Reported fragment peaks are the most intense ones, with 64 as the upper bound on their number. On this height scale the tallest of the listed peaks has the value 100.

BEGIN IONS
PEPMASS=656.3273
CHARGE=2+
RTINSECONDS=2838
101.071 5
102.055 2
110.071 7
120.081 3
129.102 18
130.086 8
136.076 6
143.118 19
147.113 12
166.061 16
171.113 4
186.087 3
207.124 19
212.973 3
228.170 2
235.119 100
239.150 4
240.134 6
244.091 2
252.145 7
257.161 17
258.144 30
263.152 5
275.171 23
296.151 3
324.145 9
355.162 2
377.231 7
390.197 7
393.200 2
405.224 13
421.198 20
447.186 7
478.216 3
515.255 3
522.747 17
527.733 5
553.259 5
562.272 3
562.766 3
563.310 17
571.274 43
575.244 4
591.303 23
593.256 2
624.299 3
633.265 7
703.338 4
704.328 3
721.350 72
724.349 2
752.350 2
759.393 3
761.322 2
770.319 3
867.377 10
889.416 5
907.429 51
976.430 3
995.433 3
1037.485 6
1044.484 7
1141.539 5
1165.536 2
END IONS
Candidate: GLPHWPAYDQK
Estimated probability: 0.99
PTMs: none
Molecular formula: C62H86N16O16
Precursor error: -0.6 ppm
Matched intensity: 86%
Bonds covered: 9 of 10
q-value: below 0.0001
Source protein: Carboxylic ester hydrolase (BREH1, F6RL89)
Location: 513-523
Neutral mass: 1310.640 Da
Order taken from the database: G1-L2
Matched peaks: 147.113 = y1, 275.171 = y2, 390.197 = y3, 553.259 = y4, 624.299 = y5, 721.350 = y6, 907.429 = y7, 1044.484 = y8, 522.747 = y8²⁺, 1141.539 = y9, 571.274 = y9²⁺, 171.113 = b2, 405.224 = b4, 591.303 = b5, 296.151 = b5²⁺, 759.393 = b7, 1037.485 = b9, 1165.536 = b10, 129.102 = y1-H2O, 130.086 = y1-NH3, 257.161 = y2-H2O, 258.144 = y2-NH3, 703.338 = y6-H2O, 704.328 = y6-NH3, 889.416 = y7-H2O, 562.272 = y9-H2O²⁺, 562.766 = y9-NH3²⁺, 143.118 = a2, 377.231 = a4, 563.310 = a5, 207.124 = PH-CO internal, 235.119 = PH internal, 244.091 = DQ internal, 324.145 = HW internal, 421.198 = PHW internal, 447.186 = PAYD internal, 575.244 = PAYDQ internal, 752.350 = PHWPAY internal, 101.071 = Imm-Q, 110.071 = Imm-H, 136.076 = Imm-Y

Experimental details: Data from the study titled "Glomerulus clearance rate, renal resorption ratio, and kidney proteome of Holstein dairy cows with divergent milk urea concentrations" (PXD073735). Organism(s): Bos taurus. Sample conditions: strain: German Holstein; material: kidney cortex and medulla; medium: total mixed ration, 15% crude protein. Proteolysis was carried out with trypsin. Instrument used: Q Exactive HF.